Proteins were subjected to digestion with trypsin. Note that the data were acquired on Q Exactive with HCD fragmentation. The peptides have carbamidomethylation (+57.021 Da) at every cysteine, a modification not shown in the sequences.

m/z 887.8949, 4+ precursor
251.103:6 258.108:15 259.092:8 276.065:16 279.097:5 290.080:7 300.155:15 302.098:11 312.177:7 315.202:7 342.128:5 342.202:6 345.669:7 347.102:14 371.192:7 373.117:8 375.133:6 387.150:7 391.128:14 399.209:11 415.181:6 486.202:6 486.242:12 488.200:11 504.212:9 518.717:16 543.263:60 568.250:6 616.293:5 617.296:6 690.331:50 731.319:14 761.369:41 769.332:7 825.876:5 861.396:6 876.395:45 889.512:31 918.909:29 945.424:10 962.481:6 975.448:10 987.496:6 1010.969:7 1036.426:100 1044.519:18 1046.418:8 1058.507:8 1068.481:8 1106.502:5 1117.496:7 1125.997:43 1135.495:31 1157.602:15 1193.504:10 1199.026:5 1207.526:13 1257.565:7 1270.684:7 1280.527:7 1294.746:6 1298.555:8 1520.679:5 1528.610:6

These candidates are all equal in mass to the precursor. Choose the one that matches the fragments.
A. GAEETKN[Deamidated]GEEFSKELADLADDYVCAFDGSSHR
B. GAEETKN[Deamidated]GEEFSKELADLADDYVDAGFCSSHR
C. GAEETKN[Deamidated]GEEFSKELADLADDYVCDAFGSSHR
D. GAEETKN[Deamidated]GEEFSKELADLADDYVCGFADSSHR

Answer: C

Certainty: high, 98%
Annotation:
251.103  internal DY-28
258.108  b_3
259.092  internal EE
276.065  internal CD
279.097  internal DY
300.155  internal LAD
302.098  internal N[Deamidated]GE
312.177  y_2
345.669  y_6^2
347.102  internal CDA
371.192  internal ADLA
375.133  internal VCD
387.150  b_4
399.209  y_3
415.181  internal DLAD
486.242  y_4
488.200  b_5
518.717  y_9^2
543.263  y_5
568.250  y_10^2
616.293  b_6
690.331  y_6
731.319  b_7
761.369  y_7
769.332  b_14^2
825.876  b_15^2
861.396  b_16^2
876.395  y_8
918.909  b_17^2
975.448  b_18^2
1010.969  b_19^2
1036.426  y_9
1046.418  b_10
1068.481  b_20^2
1125.997  b_21^2
1135.495  y_10
1193.504  b_11
1199.026  b_22-17^2
1207.526  b_22^2
1280.527  b_12
1298.555  y_11
1528.610  y_13